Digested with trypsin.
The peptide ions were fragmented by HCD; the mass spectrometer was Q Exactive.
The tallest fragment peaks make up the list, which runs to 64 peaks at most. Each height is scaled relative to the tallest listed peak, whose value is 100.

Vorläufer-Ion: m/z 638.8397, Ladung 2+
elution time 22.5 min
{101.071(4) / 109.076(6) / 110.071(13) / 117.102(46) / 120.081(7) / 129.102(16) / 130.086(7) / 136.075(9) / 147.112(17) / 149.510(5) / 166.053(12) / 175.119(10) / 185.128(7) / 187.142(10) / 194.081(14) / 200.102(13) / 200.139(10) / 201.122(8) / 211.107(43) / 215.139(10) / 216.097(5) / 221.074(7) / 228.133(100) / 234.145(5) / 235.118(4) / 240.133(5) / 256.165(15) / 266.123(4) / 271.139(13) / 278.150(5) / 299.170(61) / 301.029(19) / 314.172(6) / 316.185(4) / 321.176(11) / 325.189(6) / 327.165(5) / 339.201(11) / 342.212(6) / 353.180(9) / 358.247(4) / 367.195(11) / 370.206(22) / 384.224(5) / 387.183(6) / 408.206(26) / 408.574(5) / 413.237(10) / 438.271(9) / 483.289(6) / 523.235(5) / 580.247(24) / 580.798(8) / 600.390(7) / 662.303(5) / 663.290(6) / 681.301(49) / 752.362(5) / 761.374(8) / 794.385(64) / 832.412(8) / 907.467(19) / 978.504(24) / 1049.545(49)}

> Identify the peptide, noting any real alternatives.
VQAAILTGDSSSK (0.99)

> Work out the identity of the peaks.
immonium Q = 101.071; y1-18 = 129.102; y1-17 = 130.086; y1 = 147.112; AI internal = 185.128; LT-28 internal = 187.142; QA internal = 200.102; a2 = 200.139; b2-17 = 211.107; LT internal = 215.139; b2 = 228.133; y2 = 234.145; AAI internal = 256.165; QAA internal = 271.139; b3 = 299.170; y3 = 321.176; a4 = 342.212; b4-17 = 353.180; b4 = 370.206; QAAI internal = 384.224; LTGD internal = 387.183; y4 = 408.206; b5 = 483.289; y5 = 523.235; y7-18 = 663.290; y7 = 681.301; y8 = 794.385; y9 = 907.467; y10 = 978.504; y11 = 1049.545

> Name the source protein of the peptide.
Hsp70 family chaperone (DASC09_012550, A0AAV5QHI8, Saccharomycopsis crataegensis), residues 377 to 389.

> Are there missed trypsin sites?
Zero.

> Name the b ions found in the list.
b2, b3, b4 and b5.